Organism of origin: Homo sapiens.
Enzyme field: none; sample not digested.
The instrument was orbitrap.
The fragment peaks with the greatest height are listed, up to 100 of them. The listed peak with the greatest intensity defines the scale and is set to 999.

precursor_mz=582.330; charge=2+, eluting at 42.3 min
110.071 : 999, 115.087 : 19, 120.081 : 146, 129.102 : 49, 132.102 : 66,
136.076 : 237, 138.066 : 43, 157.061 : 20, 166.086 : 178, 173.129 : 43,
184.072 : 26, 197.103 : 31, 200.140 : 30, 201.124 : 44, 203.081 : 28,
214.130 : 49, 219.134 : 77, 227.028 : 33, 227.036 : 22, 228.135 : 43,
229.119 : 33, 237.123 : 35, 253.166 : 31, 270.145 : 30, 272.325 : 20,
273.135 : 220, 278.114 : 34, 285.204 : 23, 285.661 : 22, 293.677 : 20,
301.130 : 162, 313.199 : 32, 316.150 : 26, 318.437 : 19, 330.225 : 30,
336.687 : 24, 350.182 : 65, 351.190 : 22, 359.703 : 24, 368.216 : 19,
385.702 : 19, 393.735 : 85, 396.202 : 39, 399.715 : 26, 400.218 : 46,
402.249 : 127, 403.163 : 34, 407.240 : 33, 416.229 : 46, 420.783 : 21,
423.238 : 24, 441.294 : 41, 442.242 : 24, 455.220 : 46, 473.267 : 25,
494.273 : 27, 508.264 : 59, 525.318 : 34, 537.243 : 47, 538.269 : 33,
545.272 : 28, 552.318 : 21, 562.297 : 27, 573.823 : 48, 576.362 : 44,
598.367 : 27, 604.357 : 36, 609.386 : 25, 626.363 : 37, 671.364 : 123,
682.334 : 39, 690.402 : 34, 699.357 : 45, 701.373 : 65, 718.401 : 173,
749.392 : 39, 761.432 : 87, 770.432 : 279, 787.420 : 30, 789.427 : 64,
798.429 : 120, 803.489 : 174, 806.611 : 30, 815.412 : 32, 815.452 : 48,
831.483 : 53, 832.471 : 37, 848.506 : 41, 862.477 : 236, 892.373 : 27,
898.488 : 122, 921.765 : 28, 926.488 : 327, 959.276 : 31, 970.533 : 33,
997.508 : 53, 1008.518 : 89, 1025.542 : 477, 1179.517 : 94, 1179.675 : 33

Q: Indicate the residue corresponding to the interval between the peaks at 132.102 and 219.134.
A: With a residue mass of 87.032, serine (S) matches the gap of 87.032.

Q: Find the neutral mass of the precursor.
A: Computed: 1162.645 Da. Method: (m/z − 1.00728) × 2.

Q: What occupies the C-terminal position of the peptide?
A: L/I (leucine or isoleucine).

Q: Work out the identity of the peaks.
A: y1 (132.102) | y2 (219.134) | b2 (214.130) | b3 (313.199) | b4 (441.294) | b5 (604.357) | b6 (718.401) | b6^2 (359.703) | b7 (831.483) | b8^2 (473.267) | y2-18 (201.124) | y3-17 (316.150) | b2-17 (197.103) | b5-18^2 (293.677) | b6-17 (701.373) | b6-17^2 (351.190) | b7-18^2 (407.240) | a3 (285.204) | a5 (576.362) | a6 (690.402) | a7 (803.489) | parent-17^2 (573.823) | immonium Y (136.076)

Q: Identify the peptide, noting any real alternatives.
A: GRVKYNLNSL, very high
Likely interfering peptide: HYLREVQAF, charge 2, m/z 581.80; its peaks: y1 (166.086) | y2 (237.123) | b2 (301.130) | b5 (699.357) | y6 (749.392) | b6 (798.429) | y7 (862.477) | b7 (926.488) | y8 (1025.542)